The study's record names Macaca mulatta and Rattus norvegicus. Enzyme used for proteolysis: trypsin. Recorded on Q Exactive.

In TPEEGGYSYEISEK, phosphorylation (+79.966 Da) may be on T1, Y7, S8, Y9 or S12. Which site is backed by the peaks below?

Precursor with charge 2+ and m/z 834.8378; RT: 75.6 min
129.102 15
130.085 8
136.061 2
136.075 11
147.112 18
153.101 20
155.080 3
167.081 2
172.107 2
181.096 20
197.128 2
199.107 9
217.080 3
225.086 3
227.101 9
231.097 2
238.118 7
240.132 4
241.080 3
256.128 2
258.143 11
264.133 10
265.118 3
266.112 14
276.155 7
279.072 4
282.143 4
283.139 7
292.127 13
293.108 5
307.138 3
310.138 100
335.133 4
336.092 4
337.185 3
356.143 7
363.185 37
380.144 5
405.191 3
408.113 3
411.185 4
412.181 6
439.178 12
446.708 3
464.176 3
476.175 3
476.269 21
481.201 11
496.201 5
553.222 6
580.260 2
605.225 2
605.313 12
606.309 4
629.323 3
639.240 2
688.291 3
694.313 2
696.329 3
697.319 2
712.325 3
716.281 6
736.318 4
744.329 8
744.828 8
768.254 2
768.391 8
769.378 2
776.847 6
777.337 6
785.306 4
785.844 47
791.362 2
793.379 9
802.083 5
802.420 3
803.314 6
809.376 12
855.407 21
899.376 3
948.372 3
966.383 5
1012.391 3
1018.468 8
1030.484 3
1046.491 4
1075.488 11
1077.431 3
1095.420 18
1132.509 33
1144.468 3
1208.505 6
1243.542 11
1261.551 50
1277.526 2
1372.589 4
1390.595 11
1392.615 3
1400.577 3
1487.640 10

Answer: T1 (T(ph)PEEGGYSYEISEK). Placement on T1 fits y9 at 1075.488, y10 at 1132.509 and y11 at 1261.551; placement on Y7 does not. Fits T1, not S8: y7 at 855.407, y10 at 1132.509 and y11 at 1261.551. A fit to y7 at 855.407, y10 at 1132.509 and y11 at 1261.551 is obtained with T1 and not with Y9.

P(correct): 99%
Peak identities: 129.102 -> y1-18 | 130.085 -> y1-17 | 136.075 -> immonium Y | 147.112 -> y1 | 181.096 -> b2-98 | 199.107 -> int(PE-28) | 217.080 -> int(SE) | 227.101 -> int(PE) | 258.143 -> y2-18 | 276.155 -> y2 | 279.072 -> b2 | 310.138 -> b3-98 | 356.143 -> int(PEE) | 363.185 -> y3 | 380.144 -> int(SYE) | 408.113 -> b3 | 439.178 -> b4-98 | 476.269 -> y4 | 496.201 -> b5-98 | 553.222 -> b6-98 | 605.313 -> y5 | 716.281 -> b7-98 | 744.329 -> y13^2 | 744.828 -> y13^2 iso1 | 785.844 -> prec-98^2 | 803.314 -> b8-98 | 855.407 -> y7 | 966.383 -> b9-98 | 1018.468 -> y8 | 1075.488 -> y9 | 1095.420 -> b10-98 | 1132.509 -> y10 | 1208.505 -> b11-98 | 1243.542 -> y11-18 | 1261.551 -> y11 | 1372.589 -> y12-18 | 1390.595 -> y12 | 1487.640 -> y13